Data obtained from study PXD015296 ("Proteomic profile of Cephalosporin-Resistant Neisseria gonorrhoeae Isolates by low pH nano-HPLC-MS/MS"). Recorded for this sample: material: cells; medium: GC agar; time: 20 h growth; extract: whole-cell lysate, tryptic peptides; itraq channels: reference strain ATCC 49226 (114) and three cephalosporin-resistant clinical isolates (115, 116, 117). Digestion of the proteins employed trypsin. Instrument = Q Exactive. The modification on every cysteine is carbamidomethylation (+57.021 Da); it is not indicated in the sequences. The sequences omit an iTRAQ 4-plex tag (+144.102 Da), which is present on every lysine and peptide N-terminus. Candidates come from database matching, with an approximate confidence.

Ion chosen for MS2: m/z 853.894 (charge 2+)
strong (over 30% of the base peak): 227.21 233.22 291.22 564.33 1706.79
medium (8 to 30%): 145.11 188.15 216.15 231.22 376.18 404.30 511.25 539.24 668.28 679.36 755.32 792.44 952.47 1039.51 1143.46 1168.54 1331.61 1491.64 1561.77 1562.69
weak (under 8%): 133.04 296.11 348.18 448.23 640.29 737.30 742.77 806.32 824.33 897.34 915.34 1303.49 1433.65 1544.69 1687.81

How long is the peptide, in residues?
11 residues long.

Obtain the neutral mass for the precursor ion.
Mass (neutral) 1705.773 Da, computed as (m/z − 1.00728) × 2.

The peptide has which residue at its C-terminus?
Lysine (K)

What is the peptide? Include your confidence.
ACYESCLDCIK
Est. probability: 99%

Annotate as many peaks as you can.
{"133.04": "imm C(cam)", "145.11": "cleaved tag", "188.15": "a1", "216.15": "b1", "291.22": "y1", "348.18": "a2", "376.18": "b2", "404.30": "y2", "511.25": "a3", "539.24": "b3", "564.33": "y3", "640.29": "a4", "668.28": "b4", "679.36": "y4", "737.30": "b5-H2O", "755.32": "b5", "792.44": "y5", "897.34": "b6-H2O", "915.34": "b6", "952.47": "y6", "1039.51": "y7", "1143.46": "b8", "1168.54": "y8", "1303.49": "b9", "1331.61": "y9", "1491.64": "y10", "1706.79": "parent"}

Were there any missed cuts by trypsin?
No.

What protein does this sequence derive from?
Four-helix bundle copper-binding protein (E8M63_12545, A0A1D3GFD9), residues 134 to 144 (other genes whose proteins hold it: 1).